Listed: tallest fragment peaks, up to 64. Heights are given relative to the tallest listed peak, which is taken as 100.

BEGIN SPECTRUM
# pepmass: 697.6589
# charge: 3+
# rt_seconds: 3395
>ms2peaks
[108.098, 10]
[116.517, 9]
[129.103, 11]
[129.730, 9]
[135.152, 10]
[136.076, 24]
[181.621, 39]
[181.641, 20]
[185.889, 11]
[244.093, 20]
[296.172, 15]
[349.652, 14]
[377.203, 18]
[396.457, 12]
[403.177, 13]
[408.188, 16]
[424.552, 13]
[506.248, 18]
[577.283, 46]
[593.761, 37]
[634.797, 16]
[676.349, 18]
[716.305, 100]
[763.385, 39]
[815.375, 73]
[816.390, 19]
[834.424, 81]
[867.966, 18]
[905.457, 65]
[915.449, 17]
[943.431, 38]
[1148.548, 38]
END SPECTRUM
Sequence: MRDPSEVQNEAASVAEETK
Assignment confidence: near certain
Alternatives: none in contention
Mods: none
Molecular formula: C84H139N25O35S
Calculated mass: 2089.9586 Da
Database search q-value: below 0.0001
Precursor neutral mass: 2089.955 Da
Peak annotations: b6 (716.305), y8 (834.424), b7 (815.375), y9 (905.457), y5 (577.283), y7 (763.385), b8 (943.431), y11 (1148.548), b10²⁺ (593.761), NE internal (244.093), y6 (676.349), y4 (506.248), y3 (377.203), b7²⁺ (408.188), b6-H2O²⁺ (349.652), b3 (403.177), y1-H2O (129.103)

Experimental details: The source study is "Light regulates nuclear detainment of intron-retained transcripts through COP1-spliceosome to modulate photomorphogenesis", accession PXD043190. Sample source (organism): Arabidopsis thaliana. The peptides come from proteins digested with trypsin. Peptides were fragmented with HCD and the spectra were recorded on Orbitrap Fusion.